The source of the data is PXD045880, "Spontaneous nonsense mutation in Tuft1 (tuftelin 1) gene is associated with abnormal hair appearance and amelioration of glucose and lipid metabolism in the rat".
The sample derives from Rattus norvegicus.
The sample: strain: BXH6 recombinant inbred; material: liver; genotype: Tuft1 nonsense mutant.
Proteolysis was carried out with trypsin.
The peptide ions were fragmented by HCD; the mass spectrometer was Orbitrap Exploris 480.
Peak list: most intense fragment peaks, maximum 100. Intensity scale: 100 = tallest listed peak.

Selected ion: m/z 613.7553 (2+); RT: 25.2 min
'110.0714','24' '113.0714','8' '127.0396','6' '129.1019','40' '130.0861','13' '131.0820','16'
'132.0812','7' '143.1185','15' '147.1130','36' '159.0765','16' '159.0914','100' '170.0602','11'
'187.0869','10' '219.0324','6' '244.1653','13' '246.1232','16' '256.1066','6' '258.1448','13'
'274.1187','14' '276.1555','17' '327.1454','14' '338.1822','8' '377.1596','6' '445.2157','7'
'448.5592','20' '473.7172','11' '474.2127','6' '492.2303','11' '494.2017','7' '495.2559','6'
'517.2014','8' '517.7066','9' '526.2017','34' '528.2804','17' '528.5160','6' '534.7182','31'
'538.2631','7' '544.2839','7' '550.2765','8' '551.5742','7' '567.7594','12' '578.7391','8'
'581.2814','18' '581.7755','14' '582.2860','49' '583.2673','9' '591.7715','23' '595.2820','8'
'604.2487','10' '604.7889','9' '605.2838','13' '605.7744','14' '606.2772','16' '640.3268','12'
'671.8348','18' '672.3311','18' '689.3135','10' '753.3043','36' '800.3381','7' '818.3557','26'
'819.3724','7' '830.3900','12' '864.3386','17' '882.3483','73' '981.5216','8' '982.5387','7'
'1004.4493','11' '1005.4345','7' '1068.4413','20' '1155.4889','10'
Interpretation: ASWEM[Oxidation]NSEEK [0.99]
PTMs: oxidation on M5; Precursor mass error: +3.2 ppm; Bond coverage: 7 of 9; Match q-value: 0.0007; Protein's organism: Rattus norvegicus
Annotated peaks: {"y1-H2O": 129.1019, "y1-NH3": 130.0861, "a2": 131.0820, "y1": 147.1130, "b2": 159.0765, "immonium W": 159.0914, "internal SW-CO": 246.1232, "internal SW-H2O": 256.1066, "y2-H2O": 258.1448, "internal SW": 274.1187, "y2": 276.1555, "b3-H2O": 327.1454, "y6 2+": 377.1596, "y4-H2O": 474.2127, "y4": 492.2303, "y8-NH3 2+": 526.2017, "y8 2+": 534.7182, "y5": 606.2772, "y6-CH4SO": 689.3135, "y6": 753.3043, "y7-CH4SO": 818.3557, "y7-H2O": 864.3386, "y7": 882.3483, "y8": 1068.4413}